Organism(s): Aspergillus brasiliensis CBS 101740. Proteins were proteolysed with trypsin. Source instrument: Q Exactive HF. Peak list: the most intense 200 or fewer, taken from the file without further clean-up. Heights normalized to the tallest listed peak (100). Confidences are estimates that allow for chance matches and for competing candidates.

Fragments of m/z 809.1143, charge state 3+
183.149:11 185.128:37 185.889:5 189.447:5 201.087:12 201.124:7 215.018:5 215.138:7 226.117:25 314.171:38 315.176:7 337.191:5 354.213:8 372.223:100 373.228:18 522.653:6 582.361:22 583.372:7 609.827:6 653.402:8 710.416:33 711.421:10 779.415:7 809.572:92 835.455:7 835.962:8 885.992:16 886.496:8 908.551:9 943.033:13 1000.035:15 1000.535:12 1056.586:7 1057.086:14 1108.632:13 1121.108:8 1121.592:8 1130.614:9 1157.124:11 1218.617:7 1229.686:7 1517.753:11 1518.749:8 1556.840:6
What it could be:
- LAEIDLTLAQQVAEVVGAPIPQK with a sodium ion in place of a proton (+21.982 Da); the site is not settled: 0.90
Assigned peaks:
- b2, 185.13
- internal-AE, 201.09
- internal-LT, 215.14
- internal-PQ, 226.12
- b3, 314.17
- b3 iso1, 315.18
- y3-18, 354.21
- y3, 372.22
- y3 iso1, 373.23
- y5, 582.36
- y6, 653.40
- y7, 710.42
- y7 iso1, 711.42
- y16^2, 835.46
- y16^2 iso1, 835.96
- y17^2, 885.99
- y17^2 iso1, 886.50
- y9, 908.55
- y19^2, 1000.04
- y19^2 iso1, 1000.54
- y20^2, 1056.59
- y20^2 iso1, 1057.09
- y21^2, 1121.11
- y11, 1130.61
- y12, 1229.69
- y15, 1556.84